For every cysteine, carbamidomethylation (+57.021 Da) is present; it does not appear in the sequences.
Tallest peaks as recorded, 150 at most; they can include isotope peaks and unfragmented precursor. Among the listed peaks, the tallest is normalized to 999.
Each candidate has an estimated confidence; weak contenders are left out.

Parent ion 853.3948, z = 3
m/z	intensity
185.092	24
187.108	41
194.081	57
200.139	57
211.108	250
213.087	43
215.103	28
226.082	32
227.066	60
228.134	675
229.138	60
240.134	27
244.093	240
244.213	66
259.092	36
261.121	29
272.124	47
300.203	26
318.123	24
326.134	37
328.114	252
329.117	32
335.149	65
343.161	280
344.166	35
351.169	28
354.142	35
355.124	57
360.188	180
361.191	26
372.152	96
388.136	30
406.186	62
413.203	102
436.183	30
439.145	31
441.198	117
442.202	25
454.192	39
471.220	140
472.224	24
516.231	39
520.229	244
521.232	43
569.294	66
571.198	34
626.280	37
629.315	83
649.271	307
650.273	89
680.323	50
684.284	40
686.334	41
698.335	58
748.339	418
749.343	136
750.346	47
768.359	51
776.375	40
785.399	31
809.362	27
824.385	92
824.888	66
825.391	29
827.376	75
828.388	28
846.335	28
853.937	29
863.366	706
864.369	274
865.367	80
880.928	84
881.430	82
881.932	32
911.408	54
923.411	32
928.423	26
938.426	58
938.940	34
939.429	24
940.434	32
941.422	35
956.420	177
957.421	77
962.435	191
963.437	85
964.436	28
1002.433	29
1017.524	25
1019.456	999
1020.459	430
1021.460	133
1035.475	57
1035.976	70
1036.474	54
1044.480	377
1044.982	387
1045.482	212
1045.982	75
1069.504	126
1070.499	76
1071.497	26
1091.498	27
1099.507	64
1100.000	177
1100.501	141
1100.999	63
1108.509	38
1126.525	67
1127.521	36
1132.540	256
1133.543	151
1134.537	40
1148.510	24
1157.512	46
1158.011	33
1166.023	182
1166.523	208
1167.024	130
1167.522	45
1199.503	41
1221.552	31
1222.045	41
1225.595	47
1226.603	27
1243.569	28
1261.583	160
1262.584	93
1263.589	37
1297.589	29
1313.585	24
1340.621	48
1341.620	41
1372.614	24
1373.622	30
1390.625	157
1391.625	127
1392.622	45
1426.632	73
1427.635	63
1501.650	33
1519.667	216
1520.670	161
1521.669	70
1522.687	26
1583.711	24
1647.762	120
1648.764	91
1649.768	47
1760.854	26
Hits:
1. VQDQPDDIKEEEIGVDVENACR | very strong
Mods: only the fixed ones; Formula: C104H168N30O43S; Error: +0.9 ppm; Bond coverage: 17 of 21; Observed mass: 2557.163 Da; Order not fixed by the main ion series: V1-Q2, P5-D7, C21-R22
Matched peaks:
| m/z | ion |
|---|---|
| 185.092 | int. PD-CO |
| 187.108 | int. VD-CO |
| 200.139 | a(2) |
| 211.108 | b(2)-NH3 |
| 213.087 | int. PD |
| 215.103 | int. VD |
| 228.134 | b(2) |
| 229.138 | b(2) iso1 |
| 244.093 | int. QD |
| 259.092 | int. EE |
| 272.124 | int. GVD |
| 318.123 | y(2)-NH3 |
| 326.134 | b(3)-NH3 |
| 328.114 | int. PDD |
| 329.117 | int. PDD iso1 |
| 335.149 | y(2) |
| 343.161 | b(3) |
| 344.166 | b(3) iso1 |
| 372.152 | int. QDQ |
| 388.136 | int. EEE |
| 406.186 | y(3) |
| 441.198 | int. PDDI |
| 442.202 | int. PDDI iso1 |
| 454.192 | b(4)-NH3 |
| 471.220 | b(4) |
| 472.224 | b(4) iso1 |
| 516.231 | int. KEEE |
| 520.229 | y(4) |
| 521.232 | y(4) iso1 |
| 569.294 | int. PDDIK |
| 649.271 | y(5) |
| 650.273 | y(5) iso1 |
| 698.335 | int. PDDIKE |
| 748.339 | y(6) |
| 749.343 | y(6) iso1 |
| 750.346 | y(6) iso2 |
| 824.385 | y(14)^2 |
| 824.888 | y(14)^2 iso1 |
| 825.391 | y(14)^2 iso2 |
| 846.335 | y(7)-NH3 |
| 863.366 | y(7) |
| 864.369 | y(7) iso1 |
| 865.367 | y(7) iso2 |
| 880.928 | y(15)^2 |
| 881.430 | y(15)^2 iso1 |
| 881.932 | y(15)^2 iso2 |
| 911.408 | b(8) |
| 962.435 | y(8) |
| 963.437 | y(8) iso1 |
| 964.436 | y(8) iso2 |
| 1002.433 | y(9)-NH3 |
| 1019.456 | y(9) |
| 1020.459 | y(9) iso1 |
| 1021.460 | y(9) iso2 |
| 1035.475 | y(18)-H2O^2 |
| 1035.976 | y(18)-H2O^2 iso1 |
| 1036.474 | y(18)-H2O^2 iso2 |
| 1044.480 | y(18)^2 |
| 1044.982 | y(18)^2 iso1 |
| 1045.482 | y(18)^2 iso2 |
| 1045.982 | y(18)^2 iso3 |
| 1099.507 | y(19)-H2O^2 |
| 1100.000 | y(19)-NH3^2 |
| 1100.501 | y(19)-NH3^2 iso1 |
| 1100.999 | y(19)-NH3^2 iso2 |
| 1108.509 | y(19)^2 |
| 1132.540 | y(10) |
| 1133.543 | y(10) iso1 |
| 1134.537 | y(10) iso2 |
| 1157.512 | y(20)-NH3^2 |
| 1158.011 | y(20)-NH3^2 iso1 |
| 1166.023 | y(20)^2 |
| 1166.523 | y(20)^2 iso1 |
| 1167.024 | y(20)^2 iso2 |
| 1167.522 | y(20)^2 iso3 |
| 1243.569 | y(11)-H2O |
| 1261.583 | y(11) |
| 1262.584 | y(11) iso1 |
| 1263.589 | y(11) iso2 |
| 1297.589 | b(11) |
| 1372.614 | y(12)-H2O |
| 1373.622 | y(12)-H2O iso1 |
| 1390.625 | y(12) |
| 1391.625 | y(12) iso1 |
| 1392.622 | y(12) iso2 |
| 1426.632 | b(12) |
| 1427.635 | b(12) iso1 |
| 1501.650 | y(13)-H2O |
| 1519.667 | y(13) |
| 1520.670 | y(13) iso1 |
| 1521.669 | y(13) iso2 |
| 1647.762 | y(14) |
| 1648.764 | y(14) iso1 |
| 1649.768 | y(14) iso2 |
| 1760.854 | y(15) |

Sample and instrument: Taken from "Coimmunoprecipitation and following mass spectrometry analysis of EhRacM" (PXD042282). This one is from Entamoeba histolytica HM-1:IMSS. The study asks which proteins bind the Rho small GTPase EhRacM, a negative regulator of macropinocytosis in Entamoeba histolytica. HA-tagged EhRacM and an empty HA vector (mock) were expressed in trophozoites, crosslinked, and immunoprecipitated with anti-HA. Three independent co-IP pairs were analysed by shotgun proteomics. Sample conditions: strain: HM-1:IMSS; material: trophozoites; genotype: empty vector (pEhEx-HA mock); treatment: DSP crosslinking; medium: BIS medium; extract: anti-HA co-immunoprecipitation eluate. Digestion of the proteins employed trypsin. Spectra were acquired on Orbitrap Fusion Lumos.